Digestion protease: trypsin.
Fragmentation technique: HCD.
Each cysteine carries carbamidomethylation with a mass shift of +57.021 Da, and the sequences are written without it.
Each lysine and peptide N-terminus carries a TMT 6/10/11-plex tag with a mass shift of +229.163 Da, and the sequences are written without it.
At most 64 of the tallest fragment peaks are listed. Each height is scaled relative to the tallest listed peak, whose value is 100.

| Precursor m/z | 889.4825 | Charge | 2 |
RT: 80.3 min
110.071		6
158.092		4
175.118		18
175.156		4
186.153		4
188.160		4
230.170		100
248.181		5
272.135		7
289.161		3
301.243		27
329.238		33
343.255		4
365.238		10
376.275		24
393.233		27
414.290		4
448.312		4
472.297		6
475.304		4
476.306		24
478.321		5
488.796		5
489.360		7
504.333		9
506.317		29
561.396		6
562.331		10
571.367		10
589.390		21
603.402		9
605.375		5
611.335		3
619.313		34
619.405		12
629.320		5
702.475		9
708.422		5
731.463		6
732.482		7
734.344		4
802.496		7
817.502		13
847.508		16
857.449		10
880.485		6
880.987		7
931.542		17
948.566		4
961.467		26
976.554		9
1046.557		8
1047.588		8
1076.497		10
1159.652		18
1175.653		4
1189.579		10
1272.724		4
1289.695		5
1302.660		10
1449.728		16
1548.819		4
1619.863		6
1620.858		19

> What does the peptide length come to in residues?
14 residues in total.

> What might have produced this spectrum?
VFLIDNLDTSAANR
ID confidence: 99%
Not ruled out: nothing close

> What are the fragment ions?
y1-NH3 = 158.092, y1 = 175.118, tag ion = 230.170, y2-NH3 = 272.135, y2 = 289.161, a1 = 301.243, b1 = 329.238, a2 = 448.312, b2 = 476.306, a3 = 561.396, b3 = 589.390, y6 = 619.313, b4 = 702.475, y7 = 734.344, b5 = 817.502, p-H2O(2+) = 880.485, p-H2O(2+) M+1 = 880.987, b6 = 931.542, y9 = 961.467, y10 = 1076.497, b8 = 1159.652, y11 = 1189.579, y12 = 1302.660, y13 = 1449.728
Likely interfering peptide: YLILDEAQNIK (2+, m/z 889.53): y1 = 376.275, y2 = 489.360, b2 = 506.317, y3 = 603.402, y4 = 731.463, b4 = 732.482, y5 = 802.496, b5 = 847.508, b6 = 976.554, b7 = 1047.588, b8 = 1175.653, b9 = 1289.695